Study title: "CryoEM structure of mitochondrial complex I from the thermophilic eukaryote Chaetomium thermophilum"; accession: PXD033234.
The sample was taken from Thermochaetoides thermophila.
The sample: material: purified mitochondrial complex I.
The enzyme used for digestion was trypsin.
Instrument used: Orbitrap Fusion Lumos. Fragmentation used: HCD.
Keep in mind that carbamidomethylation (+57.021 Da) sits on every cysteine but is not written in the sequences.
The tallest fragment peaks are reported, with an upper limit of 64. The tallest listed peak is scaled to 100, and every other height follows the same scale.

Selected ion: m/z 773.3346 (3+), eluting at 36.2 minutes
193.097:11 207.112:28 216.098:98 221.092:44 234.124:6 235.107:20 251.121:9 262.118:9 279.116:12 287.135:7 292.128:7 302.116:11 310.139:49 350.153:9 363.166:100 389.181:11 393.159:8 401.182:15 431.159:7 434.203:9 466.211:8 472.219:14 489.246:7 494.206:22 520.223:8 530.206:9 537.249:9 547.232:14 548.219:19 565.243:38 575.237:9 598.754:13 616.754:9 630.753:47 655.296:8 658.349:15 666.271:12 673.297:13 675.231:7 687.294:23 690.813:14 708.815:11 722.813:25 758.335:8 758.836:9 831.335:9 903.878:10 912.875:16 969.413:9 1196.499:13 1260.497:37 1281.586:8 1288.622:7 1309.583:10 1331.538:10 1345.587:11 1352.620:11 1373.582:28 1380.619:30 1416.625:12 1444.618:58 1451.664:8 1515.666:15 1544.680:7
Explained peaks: 310.139 = y3 +YGA, 216.098 = b2 +TN, 363.166 = b3 +F, 494.206 = b4 +M, 565.243 = b5 +A, 912.875 = b16^2, 969.413 = b17^2 +I, 292.128 = y3-H2O, 547.232 = b5-H2O, 548.219 = b5-NH3, 466.211 = a4, 537.249 = a5, 302.116 = int(PGM(ox)), 350.153 = int(FMA), 393.159 = int(NFM), 431.159 = int(PGM(ox)E), 675.231 = int(PGM(ox)EED)
Best candidate: TNFMAPGM(ox)EEDRPM(ox)GQIAYGA
Match confidence: strong, 90%
Precursor error: +0.3 ppm
Cleavages seen: 7 of 20
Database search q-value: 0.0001
Protein match: NADH-ubiquinone oxidoreductase 78 kDa subunit, mitochondrial (CTHT_0005960, G0RYA1)
Residues: 730-750
Observed mass: 2316.982 Da
Order not fixed by the main ion series: T1-N2, P6-Q16, Y19-A21